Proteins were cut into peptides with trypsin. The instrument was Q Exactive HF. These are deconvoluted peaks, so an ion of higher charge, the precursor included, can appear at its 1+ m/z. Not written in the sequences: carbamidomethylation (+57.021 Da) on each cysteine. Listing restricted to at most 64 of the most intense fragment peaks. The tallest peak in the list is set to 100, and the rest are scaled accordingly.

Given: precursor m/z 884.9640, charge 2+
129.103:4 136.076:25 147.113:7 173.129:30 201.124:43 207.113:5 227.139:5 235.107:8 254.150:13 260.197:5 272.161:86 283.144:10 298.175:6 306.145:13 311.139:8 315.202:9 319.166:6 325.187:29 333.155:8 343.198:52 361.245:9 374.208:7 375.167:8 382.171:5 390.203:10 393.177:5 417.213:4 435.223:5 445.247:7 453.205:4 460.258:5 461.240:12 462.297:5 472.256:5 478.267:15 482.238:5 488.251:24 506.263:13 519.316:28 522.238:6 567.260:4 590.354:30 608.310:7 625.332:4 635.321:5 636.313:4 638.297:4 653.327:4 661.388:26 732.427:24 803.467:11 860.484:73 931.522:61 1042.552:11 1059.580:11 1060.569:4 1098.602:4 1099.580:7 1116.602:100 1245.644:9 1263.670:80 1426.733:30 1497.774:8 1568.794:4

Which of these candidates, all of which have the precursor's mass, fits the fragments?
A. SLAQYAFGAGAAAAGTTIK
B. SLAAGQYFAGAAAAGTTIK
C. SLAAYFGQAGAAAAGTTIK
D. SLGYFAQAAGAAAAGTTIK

Answer: C

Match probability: 0.99
Annotated peaks:
129.10  y(1)-H2O
136.08  Imm-Y
147.11  y(1)
173.13  a(2)
201.12  b(2)
207.11  internal AY-CO
235.11  internal AY
254.15  b(3)-H2O
260.20  y(2)
272.16  b(3)
283.14  internal YF-CO
306.15  internal AAY
311.14  internal YF
315.20  a(4)
325.19  b(4)-H2O
333.16  internal FGQ
343.20  b(4)
361.25  y(3)
462.30  y(4)
478.27  a(5)
488.25  b(5)-H2O
506.26  b(5)
519.32  y(5)
590.35  y(6)
625.33  a(6)
635.32  b(6)-H2O
653.33  b(6)
661.39  y(7)
732.43  y(8)
803.47  y(9)
860.48  y(10)
931.52  y(11)
1042.55  y(12)-NH3
1059.58  y(12)
1098.60  y(13)-H2O
1099.58  y(13)-NH3
1116.60  y(13)
1263.67  y(14)
1426.73  y(15)
1497.77  y(16)